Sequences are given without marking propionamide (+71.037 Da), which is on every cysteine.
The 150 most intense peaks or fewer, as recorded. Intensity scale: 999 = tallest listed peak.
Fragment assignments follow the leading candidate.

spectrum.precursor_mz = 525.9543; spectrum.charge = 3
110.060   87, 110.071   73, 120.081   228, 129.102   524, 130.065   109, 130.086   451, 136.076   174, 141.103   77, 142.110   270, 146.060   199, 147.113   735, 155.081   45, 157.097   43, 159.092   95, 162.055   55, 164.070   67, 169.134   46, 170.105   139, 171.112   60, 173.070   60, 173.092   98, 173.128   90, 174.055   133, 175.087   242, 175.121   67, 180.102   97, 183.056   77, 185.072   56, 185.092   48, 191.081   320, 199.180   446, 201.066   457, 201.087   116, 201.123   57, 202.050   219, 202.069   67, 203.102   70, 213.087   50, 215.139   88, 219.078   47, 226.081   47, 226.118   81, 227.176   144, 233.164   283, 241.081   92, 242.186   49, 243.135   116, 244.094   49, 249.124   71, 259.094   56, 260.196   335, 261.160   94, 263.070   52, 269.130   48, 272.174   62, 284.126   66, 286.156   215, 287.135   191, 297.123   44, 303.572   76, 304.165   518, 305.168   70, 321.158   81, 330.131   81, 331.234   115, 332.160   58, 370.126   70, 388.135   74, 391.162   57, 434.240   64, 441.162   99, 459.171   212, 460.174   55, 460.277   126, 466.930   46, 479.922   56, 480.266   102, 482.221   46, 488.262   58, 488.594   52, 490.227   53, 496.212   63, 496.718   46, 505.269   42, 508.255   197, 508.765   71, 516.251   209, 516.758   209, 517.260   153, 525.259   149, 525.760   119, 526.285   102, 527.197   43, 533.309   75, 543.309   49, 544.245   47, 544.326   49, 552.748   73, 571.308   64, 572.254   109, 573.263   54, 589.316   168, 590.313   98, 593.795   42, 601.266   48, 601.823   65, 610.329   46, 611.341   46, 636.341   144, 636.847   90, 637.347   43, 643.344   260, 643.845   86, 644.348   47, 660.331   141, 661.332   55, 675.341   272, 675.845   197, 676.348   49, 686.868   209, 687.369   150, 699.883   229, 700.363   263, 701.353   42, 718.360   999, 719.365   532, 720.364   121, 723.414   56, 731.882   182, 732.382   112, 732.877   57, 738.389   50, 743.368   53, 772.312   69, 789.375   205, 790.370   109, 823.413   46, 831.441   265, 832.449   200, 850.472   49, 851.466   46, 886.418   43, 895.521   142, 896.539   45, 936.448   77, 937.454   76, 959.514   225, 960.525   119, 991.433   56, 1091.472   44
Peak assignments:
- y1-H2O, 129.102
- y1-NH3, 130.086
- y1, 147.113
- a2, 199.180
- b2, 227.176
- y2-H2O, 242.186
- y2, 260.196
- y8 2+, 480.266
- b9-NH3 2+, 544.245
- b9 2+, 552.748
- y10 2+, 601.823
- y11-CH4SO 2+, 643.344
- y11-CH4SO 2+ M+1, 643.845
- y11-CH4SO 2+ M+2, 644.348
- y11 2+, 675.341
- y11 2+ M+1, 675.845
- y11 2+ M+2, 676.348
- y12-CH4SO 2+, 699.883
- y12 2+, 731.882
- y12 2+ M+1, 732.382
- y12 2+ M+2, 732.877
- y8-CH4SO, 895.521
- y8, 959.514
- y8 M+1, 960.525
Candidate sequences: {"ILM(+15.99)DKPEM(+15.99)NIVLK": "99%"}
Intensity explained: 26%; Source protein: Aminopeptidase (NPEPPS, E1BP91)

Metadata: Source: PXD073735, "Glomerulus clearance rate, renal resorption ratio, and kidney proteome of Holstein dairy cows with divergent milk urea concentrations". Sampled organism(s): Bos taurus. Conditions of this sample: strain: German Holstein; material: kidney cortex and medulla; medium: total mixed ration, 15% crude protein. Proteolytic enzyme: trypsin. Spectra from Q Exactive HF.